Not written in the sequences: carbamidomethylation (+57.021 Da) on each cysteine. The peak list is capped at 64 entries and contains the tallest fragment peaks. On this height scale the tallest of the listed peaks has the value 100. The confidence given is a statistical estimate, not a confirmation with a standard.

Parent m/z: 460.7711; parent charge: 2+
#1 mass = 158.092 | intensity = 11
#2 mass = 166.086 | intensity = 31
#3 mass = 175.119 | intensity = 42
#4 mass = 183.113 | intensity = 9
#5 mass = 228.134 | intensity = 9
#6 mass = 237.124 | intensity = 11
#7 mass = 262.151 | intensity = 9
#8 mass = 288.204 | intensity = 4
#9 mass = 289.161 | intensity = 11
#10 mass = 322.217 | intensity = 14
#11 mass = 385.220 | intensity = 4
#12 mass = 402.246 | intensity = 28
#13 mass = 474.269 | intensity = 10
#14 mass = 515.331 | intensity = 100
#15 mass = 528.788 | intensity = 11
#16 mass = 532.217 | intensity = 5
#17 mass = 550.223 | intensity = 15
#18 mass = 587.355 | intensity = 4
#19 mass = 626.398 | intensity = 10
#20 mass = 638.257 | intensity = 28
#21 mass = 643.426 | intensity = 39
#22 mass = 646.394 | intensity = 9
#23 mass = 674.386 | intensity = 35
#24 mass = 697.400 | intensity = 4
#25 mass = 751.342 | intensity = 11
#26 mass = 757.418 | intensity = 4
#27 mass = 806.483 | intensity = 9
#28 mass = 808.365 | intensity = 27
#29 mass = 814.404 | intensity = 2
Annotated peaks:
  175.119 y1 +R
  288.204 y2 +I
  402.246 y3 +N
  515.331 y4 +L
  643.426 y5 +K
  322.217 y5 2+
  806.483 y6 +Y
  158.092 y1-NH3
  385.220 y3-NH3
  626.398 y5-NH3
  228.134 int. LN
Sequences that fit:
1. GGYKLNIR - near certain, 99%
PTMs: none
Calculated mass: 919.5240 Da
Explained intensity: 53%
Backbone bonds with an ion: 6 of 7
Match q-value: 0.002
Taxon: Salmo salar
Precursor neutral mass: 919.528 Da
Order taken from the database: none

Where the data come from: Source organism: Salmo salar. Experimental condition: material: blood plasma. The digest was prepared with trypsin. The data come from Q Exactive.